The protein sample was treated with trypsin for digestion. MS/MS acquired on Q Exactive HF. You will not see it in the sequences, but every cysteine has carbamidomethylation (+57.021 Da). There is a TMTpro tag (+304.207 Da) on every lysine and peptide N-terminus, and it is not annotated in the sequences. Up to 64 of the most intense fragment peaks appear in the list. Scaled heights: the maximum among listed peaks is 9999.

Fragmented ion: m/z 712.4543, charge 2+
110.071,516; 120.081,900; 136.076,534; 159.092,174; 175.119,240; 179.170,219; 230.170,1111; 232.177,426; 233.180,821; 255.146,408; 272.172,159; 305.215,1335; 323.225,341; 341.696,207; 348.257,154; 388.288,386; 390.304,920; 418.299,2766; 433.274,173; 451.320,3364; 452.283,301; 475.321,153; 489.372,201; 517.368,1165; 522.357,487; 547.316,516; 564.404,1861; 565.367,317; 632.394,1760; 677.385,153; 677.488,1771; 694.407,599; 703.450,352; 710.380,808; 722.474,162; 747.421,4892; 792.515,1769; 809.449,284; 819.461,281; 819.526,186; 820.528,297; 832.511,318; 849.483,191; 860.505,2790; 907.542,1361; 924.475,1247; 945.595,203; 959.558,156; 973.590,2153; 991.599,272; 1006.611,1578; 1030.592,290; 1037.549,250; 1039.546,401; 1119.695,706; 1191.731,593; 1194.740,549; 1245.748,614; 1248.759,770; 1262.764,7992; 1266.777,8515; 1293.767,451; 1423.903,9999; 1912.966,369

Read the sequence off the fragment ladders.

Charge 2+ and m/z 712.4543 put the neutral mass of the precursor at 1422.894 Da.

y series, C-terminal residue first, counted from water plus a proton (19.018):
y1 451.320: +432.302 = K(+304.21)
y2 564.404: +113.084 = L/I
y3 677.488: +113.084 = L/I
y4 792.515: +115.027 = D
y5 907.542: +115.027 = D
y6 1006.611: +99.069 = V
Last y -> MH+ (whole peptide): 417.29 = L/I with the terminal +304.21

b series (read from the N-terminus; start 1.007, a proton):
b1 418.299: +417.292 = L/I with the terminal +304.21
b2 517.368: +99.069 = V
b3 632.394: +115.026 = D
b4 747.421: +115.027 = D
b5 860.505: +113.084 = L/I
b6 973.590: +113.085 = L/I
MH+ less water exceeds the last b ion by 432.30, corresponding to K(+304.21)

LVDDILK is the matched peptide, and its calculated mass is 1422.894 Da. The steps do not tell L from I, so the letters chosen there are not shown by the ladders.

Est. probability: 99%
What each peak is:
451.320  y1
564.404  y2
677.488  y3
792.515  y4
907.542  y5
1006.611  y6
418.299  b1
517.368  b2
632.394  b3
747.421  b4
860.505  b5
973.590  b6
390.304  a1
489.372  a2
832.511  a5
945.595  a6
703.450  precursor-H2O^2+
1423.903  precursor
305.215  tag ion